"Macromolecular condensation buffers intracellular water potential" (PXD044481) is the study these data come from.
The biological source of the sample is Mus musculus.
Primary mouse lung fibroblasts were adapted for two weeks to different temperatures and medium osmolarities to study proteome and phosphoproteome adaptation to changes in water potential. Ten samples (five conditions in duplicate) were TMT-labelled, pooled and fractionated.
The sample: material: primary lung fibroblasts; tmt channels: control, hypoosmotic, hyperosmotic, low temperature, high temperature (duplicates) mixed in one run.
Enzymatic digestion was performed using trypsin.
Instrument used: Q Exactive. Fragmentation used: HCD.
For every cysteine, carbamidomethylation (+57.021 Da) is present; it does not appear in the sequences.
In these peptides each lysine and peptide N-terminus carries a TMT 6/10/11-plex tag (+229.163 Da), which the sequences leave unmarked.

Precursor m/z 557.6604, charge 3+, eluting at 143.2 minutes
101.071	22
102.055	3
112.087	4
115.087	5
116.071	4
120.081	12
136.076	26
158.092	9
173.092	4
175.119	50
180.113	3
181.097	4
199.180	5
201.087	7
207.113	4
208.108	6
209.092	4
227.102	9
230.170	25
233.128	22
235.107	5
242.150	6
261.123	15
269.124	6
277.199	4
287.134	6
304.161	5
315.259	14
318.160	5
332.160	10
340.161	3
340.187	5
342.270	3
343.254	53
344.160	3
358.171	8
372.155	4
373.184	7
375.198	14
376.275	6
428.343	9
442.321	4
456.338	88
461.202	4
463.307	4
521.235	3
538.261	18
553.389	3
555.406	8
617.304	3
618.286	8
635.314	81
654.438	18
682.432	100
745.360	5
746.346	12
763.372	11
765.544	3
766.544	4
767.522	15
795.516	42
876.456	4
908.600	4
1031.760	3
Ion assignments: 175.12 (y1 +R), 304.16 (y2 +E), 375.20 (y3 +A), 538.26 (y4 +Y), 635.31 (y5 +P), 318.16 (y5^2), 763.37 (y6 +Q), 876.46 (y7 +L), 343.25 (b1 +L), 456.34 (b2 +L), 553.39 (b3 +P), 682.43 (b4 +E), 795.52 (b5 +L), 908.60 (b6 +L), 158.09 (y1-17), 287.13 (y2-17), 358.17 (y3-17), 521.24 (y4-17), 261.12 (y4-17^2), 617.30 (y5-18), 618.29 (y5-17), 745.36 (y6-18), 746.35 (y6-17), 373.18 (y6-18^2), 315.26 (a1), 428.34 (a2), 654.44 (a4), 767.52 (a5), 173.09 (internal-AE-28), 201.09 (internal-AE), 207.11 (internal-YA-28), 209.09 (internal-PE-18), 227.10 (internal-PE), 235.11 (internal-YA), 242.15 (internal-LQ), 332.16 (internal-PYA), 340.19 (internal-LPE), 461.20 (internal-PYAE), 101.07 (imm. Q), 102.06 (imm. E), 112.09 (imm. R-17), 136.08 (imm. Y), 230.17 (tag ion)
What it could be:
#1 LLPELLQPYAER	0.99
Formula: C75[13C]4H128N17[15N]O21; Precursor mass error: -0.7 ppm; Share of listed intensity explained: 87%; Protein: Bifunctional coenzyme A synthase (Coasy, Q9DBL7); Residues: 235-246; Taxon: Mus musculus; Neutral mass: 1669.959 Da; Stretches of unproven order: none